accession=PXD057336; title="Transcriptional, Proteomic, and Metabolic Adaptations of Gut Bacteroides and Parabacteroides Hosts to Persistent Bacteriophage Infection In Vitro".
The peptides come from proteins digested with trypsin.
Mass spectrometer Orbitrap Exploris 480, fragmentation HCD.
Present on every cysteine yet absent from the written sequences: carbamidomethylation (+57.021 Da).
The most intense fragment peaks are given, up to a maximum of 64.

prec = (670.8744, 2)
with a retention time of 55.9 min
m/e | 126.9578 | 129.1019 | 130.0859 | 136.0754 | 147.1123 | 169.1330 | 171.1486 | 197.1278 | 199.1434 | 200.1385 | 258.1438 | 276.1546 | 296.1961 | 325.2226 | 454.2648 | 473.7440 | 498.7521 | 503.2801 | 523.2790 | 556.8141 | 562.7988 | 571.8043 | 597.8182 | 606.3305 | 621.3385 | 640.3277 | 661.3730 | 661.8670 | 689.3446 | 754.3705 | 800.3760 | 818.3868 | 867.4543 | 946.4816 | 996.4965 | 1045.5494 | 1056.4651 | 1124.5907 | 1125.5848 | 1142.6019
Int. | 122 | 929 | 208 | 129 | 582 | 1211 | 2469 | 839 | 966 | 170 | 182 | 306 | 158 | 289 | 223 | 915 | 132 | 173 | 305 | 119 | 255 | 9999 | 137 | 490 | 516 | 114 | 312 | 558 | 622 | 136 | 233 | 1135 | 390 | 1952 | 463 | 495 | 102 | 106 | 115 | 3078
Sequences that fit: {"VVPVKEGENIEK": "99%"}
Calculated monoisotopic mass: 1339.7347 Da; Specificity: one end was not made by the enzyme; Order not fixed by the main ion series: G7-E8, N9-I10
Matched peaks: y1-H2O at 129.10; y1-NH3 at 130.09; y1 at 147.11; internal VP-CO at 169.13; a2 at 171.15; internal VP at 197.13; b2 at 199.14; y2-H2O at 258.14; y2 at 276.15; b3 at 296.20; internal PVK at 325.22; internal PVKE at 454.26; y8++ at 473.74; y4 at 503.28; y9++ at 523.28; y10-H2O++ at 562.80; y10++ at 571.80; b11++ at 597.82; y11++ at 621.34; internal PVKEGE at 640.33; p-H2O++ at 661.87; y6 at 689.34; y7-H2O at 800.38; y7 at 818.39; y8 at 946.48; y9 at 1045.55; y10-H2O at 1124.59; y10-NH3 at 1125.58; y10 at 1142.60